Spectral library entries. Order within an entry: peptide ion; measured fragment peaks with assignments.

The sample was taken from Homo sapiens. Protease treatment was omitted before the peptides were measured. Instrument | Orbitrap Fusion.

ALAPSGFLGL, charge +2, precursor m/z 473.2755
86.095; 100 imm(L/I)
89.059; 3
98.686; 2
99.044; 2
111.044; 3
120.081; 19 imm(F)
124.835; 2
132.102; 51 y1
133.086; 2
143.118; 27
157.133; 26 a2
166.086; 3
171.113; 6 y2-H2O
173.483; 18
185.092; 7 int(PS)
185.128; 33 b2
189.123; 67 y2
199.181; 3
200.974; 3
211.145; 3
224.103; 5 int(PSG-H2O)
242.114; 8 int(PSG)
256.165; 21 b3
259.140; 5
274.119; 3 int(SGF-H2O)
292.129; 7 int(SGF)
301.141; 3
302.208; 14 y3
306.214; 4
332.199; 3
361.187; 18
373.985; 3
379.215; 4
389.184; 9 int(PSGF)
389.217; 5
440.253; 4 b5
448.891; 3
497.274; 5 b6
502.267; 8 int(PSGFL)
545.308; 5
548.237; 4
559.289; 4 int(PSGFLG)
565.012; 5
573.303; 11
616.344; 9 a7
629.588; 5
644.341; 44 b7
686.387; 6
690.383; 66 y7
702.374; 4
743.407; 5 y8-H2O
757.425; 74 b8
761.419; 11 y8
814.447; 46 b9
Reliability: 0.99

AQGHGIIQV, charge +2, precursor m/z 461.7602
84.044; 15 imm(Q-NH3)
84.081; 5
86.097; 32 imm(L/I)
89.071; 2
101.071; 13 imm(Q)
110.071; 9 imm(H)
118.086; 13 y1
129.102; 3
143.118; 5
167.093; 3 int(GH-CO)
173.484; 2
181.107; 5
183.077; 2 b2-NH3
183.113; 9
195.088; 7 int(GH)
200.103; 3 b2
228.134; 14 y2-H2O
229.119; 11 y2-NH3
242.150; 4 int(IQ)
246.145; 9 y2
252.110; 6 int(GHG)
260.138; 2
302.162; 2
308.173; 2 int(HGI)
333.104; 6
337.199; 2
341.019; 2
359.029; 31
359.230; 3 y3
363.142; 2
365.195; 4 int(GHGI)
394.184; 3 b4
408.165; 2
416.168; 2
423.211; 3 a5
429.090; 18
445.121; 27
448.232; 2
451.206; 14 b5
452.755; 2 precursor-H2O++
478.279; 2
493.254; 2
519.268; 2
536.295; 21 a6
546.280; 3 b6-H2O
547.265; 2 b6-NH3
564.290; 38 b6
598.779; 2
606.338; 4
649.379; 18 a7
659.366; 2 b7-H2O
675.324; 3
677.374; 54 b7
692.346; 5
694.401; 9
723.416; 3 y7
734.397; 2
777.446; 10
788.407; 11 b8-NH3
805.432; 83 b8
887.471; 2
905.487; 18
922.512; 100 precursor
1213.574; 7
Reliability: 0.98